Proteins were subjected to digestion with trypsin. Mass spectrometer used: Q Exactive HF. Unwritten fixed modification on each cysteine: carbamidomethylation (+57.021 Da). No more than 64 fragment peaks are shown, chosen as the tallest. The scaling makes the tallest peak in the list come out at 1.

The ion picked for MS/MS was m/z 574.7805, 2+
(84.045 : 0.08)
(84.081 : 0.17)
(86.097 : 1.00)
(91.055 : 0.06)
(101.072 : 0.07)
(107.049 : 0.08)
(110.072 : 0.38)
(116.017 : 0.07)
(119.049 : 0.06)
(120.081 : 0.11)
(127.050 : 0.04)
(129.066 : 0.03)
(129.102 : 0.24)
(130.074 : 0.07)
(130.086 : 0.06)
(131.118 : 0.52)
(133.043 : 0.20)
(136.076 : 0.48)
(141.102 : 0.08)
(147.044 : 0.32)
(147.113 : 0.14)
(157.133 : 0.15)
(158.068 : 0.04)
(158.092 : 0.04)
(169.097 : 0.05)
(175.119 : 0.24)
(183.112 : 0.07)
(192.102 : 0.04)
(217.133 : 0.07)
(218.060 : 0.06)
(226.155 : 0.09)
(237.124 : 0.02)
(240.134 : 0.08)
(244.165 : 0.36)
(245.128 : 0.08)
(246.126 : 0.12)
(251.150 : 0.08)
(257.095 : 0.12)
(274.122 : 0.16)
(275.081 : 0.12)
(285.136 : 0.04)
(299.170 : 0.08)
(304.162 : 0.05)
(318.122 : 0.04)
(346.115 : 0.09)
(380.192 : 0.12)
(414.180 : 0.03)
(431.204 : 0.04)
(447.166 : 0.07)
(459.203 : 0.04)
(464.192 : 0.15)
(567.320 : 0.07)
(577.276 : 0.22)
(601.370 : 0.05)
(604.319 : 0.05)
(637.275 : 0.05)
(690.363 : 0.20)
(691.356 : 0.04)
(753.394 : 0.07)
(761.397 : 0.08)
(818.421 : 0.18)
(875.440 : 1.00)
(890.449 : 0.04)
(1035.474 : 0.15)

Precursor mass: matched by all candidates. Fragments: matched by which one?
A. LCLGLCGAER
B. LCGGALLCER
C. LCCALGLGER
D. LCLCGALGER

B, that is, LCGGALLCER. b and y ions with a match: 5 for A, 11 for B, 5 for C and 5 for D.

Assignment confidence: secure
Ions assigned:
* 875.440 = y_8
* 86.097 = immonium L/I
* 175.119 = y_1
* 577.276 = y_4
* 690.363 = y_5
* 133.043 = immonium C(cam)
* 818.421 = y_7
* 274.122 = b_2
* 1035.474 = y_9
* 464.192 = y_3
* 275.081 = internal CGG
* 246.126 = a_2
* 346.115 = internal CGGA
* 84.045 = immonium E-H2O
* 299.170 = internal GGAL
* 761.397 = y_6
* 447.166 = y_3-NH3
* 101.072 = internal GA-CO
* 218.060 = internal CG
* 304.162 = y_2
* 459.203 = b_5
* 431.204 = a_5
* 158.092 = y_1-NH3
* 129.066 = internal GA